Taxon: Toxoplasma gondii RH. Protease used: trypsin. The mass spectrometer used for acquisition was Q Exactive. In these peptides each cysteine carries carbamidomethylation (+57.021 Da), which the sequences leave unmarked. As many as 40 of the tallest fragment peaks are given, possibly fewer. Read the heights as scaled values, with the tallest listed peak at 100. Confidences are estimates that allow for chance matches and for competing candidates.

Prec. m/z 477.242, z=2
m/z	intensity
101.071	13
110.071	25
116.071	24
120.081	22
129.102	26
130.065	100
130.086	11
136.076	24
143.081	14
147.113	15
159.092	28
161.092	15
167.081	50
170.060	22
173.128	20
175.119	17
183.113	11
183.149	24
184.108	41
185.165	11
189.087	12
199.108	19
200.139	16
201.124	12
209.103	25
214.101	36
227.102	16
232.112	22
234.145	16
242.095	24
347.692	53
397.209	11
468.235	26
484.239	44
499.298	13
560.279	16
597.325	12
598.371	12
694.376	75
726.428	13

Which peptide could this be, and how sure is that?
QMPISYSK [near certain, 99%]

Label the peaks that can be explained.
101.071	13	a1
110.071	25	unknown
116.071	24	unknown
120.081	22	unknown
129.102	26	y1-H2O
130.065	100	unknown
130.086	11	y1-NH3
136.076	24	imm. Y
143.081	14	unknown
147.113	15	y1
159.092	28	unknown
161.092	15	unknown
167.081	50	unknown
170.060	22	unknown
173.128	20	unknown
175.119	17	unknown
183.113	11	unknown
183.149	24	unknown
184.108	41	unknown
185.165	11	unknown
189.087	12	unknown
199.108	19	unknown
200.139	16	unknown
201.124	12	unknown
209.103	25	unknown
214.101	36	unknown
227.102	16	unknown
232.112	22	a2
234.145	16	y2
242.095	24	b2-H2O
347.692	53	y6++
397.209	11	y3
468.235	26	prec-H2O++
484.239	44	y4
499.298	13	unknown
560.279	16	unknown
597.325	12	y5
598.371	12	unknown
694.376	75	y6
726.428	13	unknown

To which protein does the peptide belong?
2-oxoisovalerate dehydrogenase subunit alpha (TGVEG_239490, A0A125YLZ8), residues 312 to 319; the same sequence is also encoded elsewhere (other genes: 1).

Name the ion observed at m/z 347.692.
m/z 347.692 is identified as y6++, representing the last 6 residues (PISYSK), charge 2+.

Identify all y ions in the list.
y1, y2, y3, y4, y5 and y6.

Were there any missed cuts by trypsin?
None present.